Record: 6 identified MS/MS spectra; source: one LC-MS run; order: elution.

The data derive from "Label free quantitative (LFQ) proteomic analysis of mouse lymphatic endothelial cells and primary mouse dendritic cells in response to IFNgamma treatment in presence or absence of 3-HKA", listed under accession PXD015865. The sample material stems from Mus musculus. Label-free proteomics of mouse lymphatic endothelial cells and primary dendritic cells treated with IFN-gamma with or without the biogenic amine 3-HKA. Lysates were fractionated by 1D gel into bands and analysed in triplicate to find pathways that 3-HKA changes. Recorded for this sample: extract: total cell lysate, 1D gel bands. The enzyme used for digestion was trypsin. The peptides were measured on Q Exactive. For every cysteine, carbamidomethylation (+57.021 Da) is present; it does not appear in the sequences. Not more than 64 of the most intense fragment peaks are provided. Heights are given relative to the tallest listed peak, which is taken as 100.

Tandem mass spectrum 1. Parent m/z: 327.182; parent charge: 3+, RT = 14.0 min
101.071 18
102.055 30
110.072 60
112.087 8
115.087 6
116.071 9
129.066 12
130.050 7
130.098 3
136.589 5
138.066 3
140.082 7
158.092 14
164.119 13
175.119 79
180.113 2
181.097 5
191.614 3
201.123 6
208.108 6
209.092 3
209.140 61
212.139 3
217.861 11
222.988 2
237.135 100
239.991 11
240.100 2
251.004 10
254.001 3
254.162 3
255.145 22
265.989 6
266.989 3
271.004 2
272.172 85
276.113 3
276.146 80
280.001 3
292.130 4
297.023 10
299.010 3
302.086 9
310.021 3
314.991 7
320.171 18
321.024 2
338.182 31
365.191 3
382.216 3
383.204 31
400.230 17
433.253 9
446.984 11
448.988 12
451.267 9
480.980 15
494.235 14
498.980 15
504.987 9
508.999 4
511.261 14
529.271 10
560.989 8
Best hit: SLLHEQPR (high, 95%)
Elemental formula: C42H70N14O13
Fragment ions:
| m/z | ion |
|---|---|
| 101.071 | imm Q |
| 102.055 | imm E |
| 110.072 | imm H |
| 112.087 | imm R-17 |
| 136.589 | y2^2 |
| 158.092 | y1-17 |
| 175.119 | y1 |
| 201.123 | b2 |
| 254.162 | y2-18 |
| 255.145 | y2-17 |
| 272.172 | y2 |
| 383.204 | y3-17 |
| 400.230 | y3 |
| 433.253 | b4-18 |
| 451.267 | b4 |
| 511.261 | y4-18 |
| 529.271 | y4 |

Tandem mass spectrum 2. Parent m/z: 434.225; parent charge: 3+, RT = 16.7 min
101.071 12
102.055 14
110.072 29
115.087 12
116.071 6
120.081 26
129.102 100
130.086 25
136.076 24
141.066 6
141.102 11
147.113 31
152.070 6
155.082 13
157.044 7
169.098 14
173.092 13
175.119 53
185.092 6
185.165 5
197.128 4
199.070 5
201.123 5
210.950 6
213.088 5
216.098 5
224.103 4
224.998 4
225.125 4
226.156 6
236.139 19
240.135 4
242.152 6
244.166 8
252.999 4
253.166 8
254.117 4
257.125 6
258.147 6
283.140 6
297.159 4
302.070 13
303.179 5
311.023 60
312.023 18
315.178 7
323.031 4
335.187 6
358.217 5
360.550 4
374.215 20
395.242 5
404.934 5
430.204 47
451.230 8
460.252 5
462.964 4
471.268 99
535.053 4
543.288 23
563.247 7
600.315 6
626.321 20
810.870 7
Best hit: TRGDLTADPAQR (very high, 99%)
Elemental formula: C52H89N19O20
Fragment ions:
| m/z | ion |
|---|---|
| 101.071 | imm Q |
| 175.119 | y1 |
| 236.139 | y4^2 |
| 303.179 | y2 |
| 315.178 | b3 |
| 374.215 | y3 |
| 430.204 | b4 |
| 471.268 | y4 |
| 543.288 | b5 |
| 600.315 | y11^2 |
| 626.321 | b6-18 |

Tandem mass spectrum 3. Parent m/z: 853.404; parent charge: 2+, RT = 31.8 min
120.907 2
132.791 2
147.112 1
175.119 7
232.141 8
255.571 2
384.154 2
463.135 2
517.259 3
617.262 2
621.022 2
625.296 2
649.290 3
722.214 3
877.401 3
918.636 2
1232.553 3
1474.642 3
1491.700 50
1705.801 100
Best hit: VDLESEREVSSNEGR (very high, 99%)
Elemental formula: C67H112N22O30
Fragment ions:
| m/z | ion |
|---|---|
| 175.119 | y1 |
| 232.141 | y2 |
| 517.259 | y9^2 |
| 625.296 | y11^2 |
| 649.290 | y6 |
| 877.401 | y8 |
| 1232.553 | y11-17 |
| 1491.700 | y13 |
| 1705.801 | parent |

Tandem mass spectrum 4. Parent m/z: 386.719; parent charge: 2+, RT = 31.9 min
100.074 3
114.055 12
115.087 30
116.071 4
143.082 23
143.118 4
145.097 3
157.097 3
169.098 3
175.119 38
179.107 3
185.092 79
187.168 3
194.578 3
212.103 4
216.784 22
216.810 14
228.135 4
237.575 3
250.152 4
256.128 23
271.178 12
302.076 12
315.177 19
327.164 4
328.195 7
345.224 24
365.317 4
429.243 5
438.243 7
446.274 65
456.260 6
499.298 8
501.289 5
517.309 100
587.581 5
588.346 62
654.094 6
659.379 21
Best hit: (+42.01)-AAAATGLR (very high, 99%)
Elemental formula: C32H57N11O11
Fragment ions:
| m/z | ion |
|---|---|
| 114.055 | b1 |
| 115.087 | int(AA-28) |
| 143.082 | int(AA) |
| 157.097 | a2 |
| 175.119 | y1 |
| 185.092 | b2 |
| 228.135 | a3 |
| 250.152 | y5-18^2 |
| 256.128 | b3 |
| 271.178 | y2-17 |
| 327.164 | b4 |
| 328.195 | y3-17 |
| 345.224 | y3 |
| 429.243 | y4-17 |
| 446.274 | y4 |
| 499.298 | y5-18 |
| 517.309 | y5 |
| 588.346 | y6 |
| 659.379 | y7 |

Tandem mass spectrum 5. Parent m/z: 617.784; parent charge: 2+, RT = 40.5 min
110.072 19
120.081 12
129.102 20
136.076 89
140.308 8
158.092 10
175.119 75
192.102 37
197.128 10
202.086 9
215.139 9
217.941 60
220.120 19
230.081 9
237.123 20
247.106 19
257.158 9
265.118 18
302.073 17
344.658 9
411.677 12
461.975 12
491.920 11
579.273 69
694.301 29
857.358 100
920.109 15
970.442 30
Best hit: YTIYDTSTDR (very high, 99%)
Elemental formula: C53H79N13O21
Fragment ions:
| m/z | ion |
|---|---|
| 136.076 | imm Y |
| 158.092 | y1-17 |
| 175.119 | y1 |
| 197.128 | int(TI-18) |
| 215.139 | int(TI) |
| 237.123 | a2 |
| 247.106 | b2-18 |
| 265.118 | b2 |
| 579.273 | y5 |
| 694.301 | y6 |
| 857.358 | y7 |
| 970.442 | y8 |

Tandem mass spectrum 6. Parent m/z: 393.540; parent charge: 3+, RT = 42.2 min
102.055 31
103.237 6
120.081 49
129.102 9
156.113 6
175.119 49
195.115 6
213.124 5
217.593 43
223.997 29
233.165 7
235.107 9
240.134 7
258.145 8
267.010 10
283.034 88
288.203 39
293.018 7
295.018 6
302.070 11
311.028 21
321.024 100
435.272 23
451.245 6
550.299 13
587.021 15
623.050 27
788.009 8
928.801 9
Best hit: KELEEDFIR (very high, 99%)
Elemental formula: C52H83N13O18
Fragment ions:
| m/z | ion |
|---|---|
| 102.055 | imm E |
| 120.081 | imm F |
| 175.119 | y1 |
| 240.134 | b2-18 |
| 258.145 | b2 |
| 288.203 | y2 |
| 435.272 | y3 |
| 550.299 | y4 |